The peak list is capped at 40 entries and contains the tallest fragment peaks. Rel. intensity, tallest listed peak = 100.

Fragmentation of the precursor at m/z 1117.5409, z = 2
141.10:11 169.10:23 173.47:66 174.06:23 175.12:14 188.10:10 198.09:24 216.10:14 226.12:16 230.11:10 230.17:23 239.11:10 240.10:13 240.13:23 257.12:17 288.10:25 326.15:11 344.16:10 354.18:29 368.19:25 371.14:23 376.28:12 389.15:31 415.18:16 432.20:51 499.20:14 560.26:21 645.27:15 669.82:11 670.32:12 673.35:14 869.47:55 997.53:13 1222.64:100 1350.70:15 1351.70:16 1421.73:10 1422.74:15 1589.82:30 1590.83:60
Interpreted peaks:
  175.12 y1
  432.20 y3
  560.26 y4
  673.35 y5
  869.47 y7
  997.53 y8
  1222.64 y10
  1350.70 y11
  1421.73 y12
  1589.82 y14
  174.06 b1
  288.10 b2
  389.15 b3
  645.27 b5
  415.18 y3-NH3
  371.14 b3-H2O
  499.20 b4-H2O
  141.10 int PA-CO
  169.10 int PA
  188.10 int NT-CO
  198.09 int NT-H2O
  216.10 int NT
  226.12 int QP
  230.11 int TQ
  240.13 int PAA
  257.12 int QQ
  326.15 int NTQ-H2O
  344.16 int NTQ
  354.18 int QQP
  368.19 int QPAA
  1351.70 y11 M+1
  1422.74 y12 M+1
Peptide call: [+42.0106]-MNTQQPAAQPQQPVIQPC[+57.0215]R 0.99
Mods: acetylation on the N-terminus and carbamidomethylation on C18
Formula: C93H152N30O30S2
Theoretical neutral mass: 2233.0732 Da
Explained intensity: 78%
Bond coverage: 13 of 18
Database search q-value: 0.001
Protein: Calcium/calmodulin dependent protein kinase-like protein (CTHT_0016150, G0S266)
Position in protein: 1-19
Taxon: Chaetomium thermophilum
Neutral mass: 2233.067 Da

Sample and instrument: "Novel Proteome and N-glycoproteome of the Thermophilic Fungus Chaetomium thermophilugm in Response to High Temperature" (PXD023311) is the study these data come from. Species: Thermochaetoides thermophila. The sample: strain: CGMCC 3.17990; material: mycelium; medium: CCM medium; time: 3 days growth; temperature: 30, 50 and 55 °C mixed in one TMT set; fraction: 2. Protease for the digest: trypsin. Data were collected with HCD fragmentation on Q Exactive Plus.